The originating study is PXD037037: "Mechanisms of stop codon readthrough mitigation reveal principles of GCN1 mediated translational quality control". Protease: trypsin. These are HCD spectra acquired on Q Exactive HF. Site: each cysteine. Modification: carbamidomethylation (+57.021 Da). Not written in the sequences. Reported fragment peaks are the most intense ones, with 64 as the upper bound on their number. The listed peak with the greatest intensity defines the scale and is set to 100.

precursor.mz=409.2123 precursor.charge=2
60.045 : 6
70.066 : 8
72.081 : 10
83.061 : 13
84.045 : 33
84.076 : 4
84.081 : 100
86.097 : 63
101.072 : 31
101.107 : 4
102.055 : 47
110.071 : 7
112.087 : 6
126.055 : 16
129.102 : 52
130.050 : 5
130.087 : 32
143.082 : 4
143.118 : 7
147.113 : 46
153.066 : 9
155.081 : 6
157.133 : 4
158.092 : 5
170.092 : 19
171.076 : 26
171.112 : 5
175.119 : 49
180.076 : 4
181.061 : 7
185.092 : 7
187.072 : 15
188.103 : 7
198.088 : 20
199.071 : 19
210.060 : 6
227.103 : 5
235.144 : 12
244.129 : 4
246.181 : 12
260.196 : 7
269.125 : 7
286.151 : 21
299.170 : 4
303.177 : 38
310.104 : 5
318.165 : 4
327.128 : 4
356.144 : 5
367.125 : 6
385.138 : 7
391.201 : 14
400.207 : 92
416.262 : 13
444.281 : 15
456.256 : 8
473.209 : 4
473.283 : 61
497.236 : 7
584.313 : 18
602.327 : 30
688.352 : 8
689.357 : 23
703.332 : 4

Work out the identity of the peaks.
ion	m/z
y1 +R	175.119
y2 +Q	303.177
y3 +L	416.262
y4 +G	473.283
y5 +E	602.327
y6 +S	689.357
y1-NH3	158.092
y2-NH3	286.151
y4-NH3	456.256
y5-H2O	584.313
b2-H2O	198.088
b2-NH3	199.071
b3-H2O	327.128
b4-NH3	385.138
b5-H2O	497.236
a1	101.072
a2	188.103
precursor-H2O 2+	400.207
GL-CO internal	143.118
GL internal	171.112
EG internal	187.072
GLQ internal	299.170
imm. S	60.045
imm. E-H2O	84.045
imm. L/I	86.097
imm. E	102.055
imm. R-NH3	112.087

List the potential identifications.
QSEGLQR
Estimated probability: 0.99

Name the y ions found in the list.
y1, y2, y3, y4, y5 and y6.

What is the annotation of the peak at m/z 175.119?
The signal at m/z 175.119 is annotated y1: the last residue (R), charge 1+.

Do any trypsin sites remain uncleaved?
Missed cleavages: none.

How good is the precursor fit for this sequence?
The expected m/z is 409.2118, making the error +1.3 ppm.